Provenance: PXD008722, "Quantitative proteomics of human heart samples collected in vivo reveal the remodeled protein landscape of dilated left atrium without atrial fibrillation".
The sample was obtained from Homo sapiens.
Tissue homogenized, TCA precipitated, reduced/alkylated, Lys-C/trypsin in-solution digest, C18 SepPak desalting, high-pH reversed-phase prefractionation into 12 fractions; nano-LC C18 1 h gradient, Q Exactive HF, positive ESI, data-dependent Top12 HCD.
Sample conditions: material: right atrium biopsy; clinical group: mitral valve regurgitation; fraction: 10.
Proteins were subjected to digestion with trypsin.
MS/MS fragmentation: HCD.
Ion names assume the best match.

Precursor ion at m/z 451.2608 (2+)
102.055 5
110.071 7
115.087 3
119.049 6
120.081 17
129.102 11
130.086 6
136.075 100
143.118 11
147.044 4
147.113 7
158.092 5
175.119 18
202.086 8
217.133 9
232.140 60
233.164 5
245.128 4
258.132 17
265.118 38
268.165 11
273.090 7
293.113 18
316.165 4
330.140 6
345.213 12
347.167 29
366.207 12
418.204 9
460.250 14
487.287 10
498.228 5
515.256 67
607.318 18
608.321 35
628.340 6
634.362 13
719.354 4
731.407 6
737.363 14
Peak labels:
  120.081 imm F
  129.102 y1-H2O
  130.086 y1-NH3
  143.118 a2
  147.113 y1
  268.165 b3
  345.213 y3
  366.207 y7^2
  487.287 y5
  731.407 y7
Candidates, best first:
#1 GIPFAAPTK [almost certain, 99%]
Formula: C43H68N10O11; Calculated monoisotopic mass: 900.5069 Da; Explained intensity: 16%; Source protein: Bile salt-activated lipase (CEL, P19835); Protein positions: 52-60; Measured neutral mass: 900.507 Da; Stretches of unproven order: G1-I2, P7-T8